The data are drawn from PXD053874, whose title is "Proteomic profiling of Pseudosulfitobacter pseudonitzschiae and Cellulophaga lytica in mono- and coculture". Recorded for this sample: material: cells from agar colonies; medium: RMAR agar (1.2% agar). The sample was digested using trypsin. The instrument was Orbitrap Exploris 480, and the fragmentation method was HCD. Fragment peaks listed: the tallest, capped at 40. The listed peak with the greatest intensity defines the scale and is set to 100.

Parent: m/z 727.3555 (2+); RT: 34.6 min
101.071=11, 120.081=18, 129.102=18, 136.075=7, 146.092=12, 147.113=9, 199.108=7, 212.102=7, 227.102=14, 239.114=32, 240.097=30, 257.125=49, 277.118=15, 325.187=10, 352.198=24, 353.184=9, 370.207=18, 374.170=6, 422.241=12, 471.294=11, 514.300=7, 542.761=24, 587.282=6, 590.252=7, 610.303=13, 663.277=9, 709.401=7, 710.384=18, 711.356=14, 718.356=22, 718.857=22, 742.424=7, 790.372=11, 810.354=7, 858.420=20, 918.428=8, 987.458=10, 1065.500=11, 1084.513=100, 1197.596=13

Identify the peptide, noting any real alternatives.
* QQIPEFTGMFQK	90%

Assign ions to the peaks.
- 101.071: a1
- 120.081: immonium F
- 129.102: y1-H2O
- 147.113: y1
- 199.108: int(PE-CO)
- 227.102: int(PE)
- 239.114: b2-H2O
- 240.097: b2-NH3
- 257.125: b2
- 277.118: int(EF)
- 352.198: b3-H2O
- 353.184: b3-NH3
- 370.207: b3
- 374.170: int(PEF)
- 422.241: y3
- 542.761: y9++
- 610.303: y5
- 663.277: int(PEFTGM)
- 711.356: y6
- 718.356: parent-H2O++
- 718.857: parent-H2O++ isotope
- 858.420: y7
- 987.458: y8
- 1084.513: y9
- 1197.596: y10